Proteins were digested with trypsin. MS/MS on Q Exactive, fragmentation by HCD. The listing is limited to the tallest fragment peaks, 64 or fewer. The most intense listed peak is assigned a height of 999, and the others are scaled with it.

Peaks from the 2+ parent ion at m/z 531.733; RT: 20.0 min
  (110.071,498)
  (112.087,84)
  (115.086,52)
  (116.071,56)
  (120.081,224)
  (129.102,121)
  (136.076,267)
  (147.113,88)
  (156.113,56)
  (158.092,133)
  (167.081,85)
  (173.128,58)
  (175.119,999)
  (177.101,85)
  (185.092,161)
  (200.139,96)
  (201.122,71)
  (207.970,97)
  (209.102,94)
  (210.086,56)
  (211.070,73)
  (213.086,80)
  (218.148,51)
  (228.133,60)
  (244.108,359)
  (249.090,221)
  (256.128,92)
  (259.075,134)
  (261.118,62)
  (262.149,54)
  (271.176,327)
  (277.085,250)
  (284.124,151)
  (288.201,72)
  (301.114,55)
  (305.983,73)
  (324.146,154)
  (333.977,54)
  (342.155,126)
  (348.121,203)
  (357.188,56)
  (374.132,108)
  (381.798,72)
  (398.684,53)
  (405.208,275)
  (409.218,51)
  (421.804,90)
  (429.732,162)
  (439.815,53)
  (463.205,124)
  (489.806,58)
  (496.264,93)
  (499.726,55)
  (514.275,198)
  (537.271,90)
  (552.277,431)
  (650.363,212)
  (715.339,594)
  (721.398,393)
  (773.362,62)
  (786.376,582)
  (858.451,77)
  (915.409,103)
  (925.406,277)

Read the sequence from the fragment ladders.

The 2+ precursor ion, m/z 531.733, has neutral mass 1061.451 Da.

Reading the y ions from the C-terminus, with water plus a proton (19.018) as the start:
y1 175.119: +156.101 = R
y3 405.208: +230.089 = a gap (could be E + T, or M + V, in either order)
y4 552.277: +147.069 = F
y5 715.339: +163.062 = Y
y6 786.376: +71.037 = A
y7 915.409: +129.033 = E
Step from the final y ion to the whole peptide (MH+): 147.05 = M(+15.99)

b-ion ladder, read starting at the N-terminus, from a single proton (1.007):
b2 277.085: +276.078 = a gap (could be E + M(+15.99), in either order)
b3 348.121: +71.036 = A

The steps fix M[Oxidation]EAYF[gap 230.089]R, where a mass stands for residues that they leave open.

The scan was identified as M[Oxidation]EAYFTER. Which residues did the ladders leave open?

230.089 = TE (calculated 230.090)
Peptide mass: 1061.449 Da (calculated).

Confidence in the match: 0.99
Assigned peaks: 175.119 y1+; 715.339 y5+; 786.376 y6+; 552.277 y4+; 405.208 y3+; 136.076 immonium Y; 277.085 b2+; 120.081 immonium F; 249.090 a2+; 348.121 b3+; 284.124 b3-CH4SO+; 259.075 b2-H2O+; 158.092 y1-NH3+; 915.409 y7+; 112.087 immonium R-NH3; 213.086 b2-CH4SO+